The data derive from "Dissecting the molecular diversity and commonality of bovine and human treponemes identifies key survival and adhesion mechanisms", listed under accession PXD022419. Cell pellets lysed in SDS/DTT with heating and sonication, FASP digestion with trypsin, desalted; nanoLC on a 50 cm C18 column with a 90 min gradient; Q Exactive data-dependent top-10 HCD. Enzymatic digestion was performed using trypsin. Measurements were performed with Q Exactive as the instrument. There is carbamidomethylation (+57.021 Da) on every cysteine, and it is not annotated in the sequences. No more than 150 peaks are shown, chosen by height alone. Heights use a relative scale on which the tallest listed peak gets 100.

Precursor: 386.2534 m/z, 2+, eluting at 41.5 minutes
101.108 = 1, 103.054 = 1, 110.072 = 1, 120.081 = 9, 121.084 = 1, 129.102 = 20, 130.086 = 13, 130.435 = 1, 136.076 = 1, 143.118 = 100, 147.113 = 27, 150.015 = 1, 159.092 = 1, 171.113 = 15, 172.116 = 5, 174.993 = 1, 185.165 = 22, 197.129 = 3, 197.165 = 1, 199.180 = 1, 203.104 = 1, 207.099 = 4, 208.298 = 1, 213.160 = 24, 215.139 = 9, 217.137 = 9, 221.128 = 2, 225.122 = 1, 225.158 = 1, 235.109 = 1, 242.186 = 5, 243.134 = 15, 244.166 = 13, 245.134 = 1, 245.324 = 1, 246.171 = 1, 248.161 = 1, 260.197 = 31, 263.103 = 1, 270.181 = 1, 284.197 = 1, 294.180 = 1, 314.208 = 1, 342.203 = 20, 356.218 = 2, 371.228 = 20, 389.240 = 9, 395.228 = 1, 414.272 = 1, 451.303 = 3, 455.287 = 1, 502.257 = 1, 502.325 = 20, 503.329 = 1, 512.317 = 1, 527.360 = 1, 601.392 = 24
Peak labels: 147.113 -> y1, 260.197 -> y2, 389.240 -> y3, 502.325 -> y4, 601.392 -> y5, 171.113 -> b2, 270.181 -> b3, 129.102 -> y1-H2O, 130.086 -> y1-NH3, 371.228 -> y3-H2O, 143.118 -> a2, 242.186 -> a3, 185.165 -> int. IV-CO, 213.160 -> int. IV, 215.139 -> int. LE-CO, 225.122 -> int. LE-H2O, 243.134 -> int. LE, 342.203 -> int. VLE, 356.218 -> int. LEL, 455.287 -> int. IVLE, 101.108 -> imm. K, 503.329 -> y4+i
Possible sequences:
1. GIVLELK (high)
Explained intensity: 86% | Backbone bonds with an ion: 5 of 6 | Source protein: RNA-binding protein KhpA (khpA, S6A223) | Precursor neutral mass: 770.492 Da